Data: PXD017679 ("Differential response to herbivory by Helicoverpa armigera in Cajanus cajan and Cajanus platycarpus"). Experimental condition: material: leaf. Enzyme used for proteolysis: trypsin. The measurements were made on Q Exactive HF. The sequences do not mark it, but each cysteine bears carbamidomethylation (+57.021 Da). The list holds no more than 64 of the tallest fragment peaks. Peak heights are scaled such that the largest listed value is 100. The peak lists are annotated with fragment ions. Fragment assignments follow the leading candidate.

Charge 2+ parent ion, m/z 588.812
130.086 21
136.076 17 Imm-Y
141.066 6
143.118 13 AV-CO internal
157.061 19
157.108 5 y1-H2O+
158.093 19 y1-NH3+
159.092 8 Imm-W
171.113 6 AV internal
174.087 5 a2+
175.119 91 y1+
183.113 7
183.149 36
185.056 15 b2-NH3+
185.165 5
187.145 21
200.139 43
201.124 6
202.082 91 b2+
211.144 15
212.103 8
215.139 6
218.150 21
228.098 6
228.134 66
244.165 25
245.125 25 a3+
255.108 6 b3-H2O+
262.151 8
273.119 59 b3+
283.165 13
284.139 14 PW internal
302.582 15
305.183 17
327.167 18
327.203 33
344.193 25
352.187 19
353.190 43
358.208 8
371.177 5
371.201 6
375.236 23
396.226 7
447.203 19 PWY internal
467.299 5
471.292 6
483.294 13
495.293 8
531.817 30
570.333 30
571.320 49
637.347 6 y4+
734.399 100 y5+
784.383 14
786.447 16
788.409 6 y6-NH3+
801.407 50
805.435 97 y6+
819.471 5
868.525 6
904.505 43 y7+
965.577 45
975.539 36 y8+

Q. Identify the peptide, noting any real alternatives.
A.
- SNAVAPWYIR, probability 99%

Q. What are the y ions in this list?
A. y1, y4, y5, y6, y7 and y8.

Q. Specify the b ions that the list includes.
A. b2 and b3.

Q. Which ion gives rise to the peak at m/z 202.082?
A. m/z 202.082: b2+, the first 2 residues (SN), charge 1+.

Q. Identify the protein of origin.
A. Tropinone reductase isogeny (KK1_050287, A0A151UHL3), residues 93 to 102.